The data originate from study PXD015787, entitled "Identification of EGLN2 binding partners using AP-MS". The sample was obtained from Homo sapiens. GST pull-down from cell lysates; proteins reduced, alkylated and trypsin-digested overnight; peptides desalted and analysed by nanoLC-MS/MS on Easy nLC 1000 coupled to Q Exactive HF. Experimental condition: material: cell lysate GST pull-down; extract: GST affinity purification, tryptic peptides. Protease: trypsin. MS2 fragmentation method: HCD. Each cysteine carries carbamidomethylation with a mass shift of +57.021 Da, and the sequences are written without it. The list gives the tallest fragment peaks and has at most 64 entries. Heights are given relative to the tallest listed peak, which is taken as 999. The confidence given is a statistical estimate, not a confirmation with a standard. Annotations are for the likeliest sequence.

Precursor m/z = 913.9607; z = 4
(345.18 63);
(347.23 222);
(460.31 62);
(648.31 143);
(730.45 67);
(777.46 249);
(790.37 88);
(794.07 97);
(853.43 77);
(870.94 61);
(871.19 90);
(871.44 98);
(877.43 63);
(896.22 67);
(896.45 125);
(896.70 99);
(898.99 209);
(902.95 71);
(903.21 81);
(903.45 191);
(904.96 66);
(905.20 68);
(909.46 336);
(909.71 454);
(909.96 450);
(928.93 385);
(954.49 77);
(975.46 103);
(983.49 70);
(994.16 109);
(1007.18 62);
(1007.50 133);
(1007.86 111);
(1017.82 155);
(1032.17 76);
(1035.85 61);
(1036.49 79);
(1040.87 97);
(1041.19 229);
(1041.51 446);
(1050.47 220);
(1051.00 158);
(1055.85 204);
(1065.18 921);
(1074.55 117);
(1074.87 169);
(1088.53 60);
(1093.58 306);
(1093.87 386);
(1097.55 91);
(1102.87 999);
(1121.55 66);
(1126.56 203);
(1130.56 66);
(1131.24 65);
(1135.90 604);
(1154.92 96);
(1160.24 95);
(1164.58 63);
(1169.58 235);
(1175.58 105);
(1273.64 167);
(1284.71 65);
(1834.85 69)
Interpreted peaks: 345.18 = b4, 347.23 = y3, 460.31 = y4, 730.45 = y8, 777.46 = y15^2, 790.37 = b24^3, 794.07 = y24^3, 870.94 = y35^4, 871.19 = y35^4+i, 871.44 = y35^4+2i, 898.99 = y18^2, 909.46 = parent-H2O^4, 909.71 = parent-NH3^4, 909.96 = parent-NH3^4+i, 928.93 = b19^2, 954.49 = y28^3, 983.49 = y29^3, 994.16 = b30^3, 1007.18 = y30^3, 1017.82 = b31^3, 1040.87 = y31^3, 1041.19 = y31^3+i, 1041.51 = b32^3, 1050.47 = b22^2, 1065.18 = b33^3, 1074.55 = y32^3, 1102.87 = b34^3, 1135.90 = b35^3, 1169.58 = b36^3, 1273.64 = b13, 1284.71 = y13
Ranking:
- ATATSTTASPLRDGFGGQDGGELRPLQSEGAAALVTK plus a sodium ion in place of a proton (+21.982 Da), site not determined (confidence 0.90)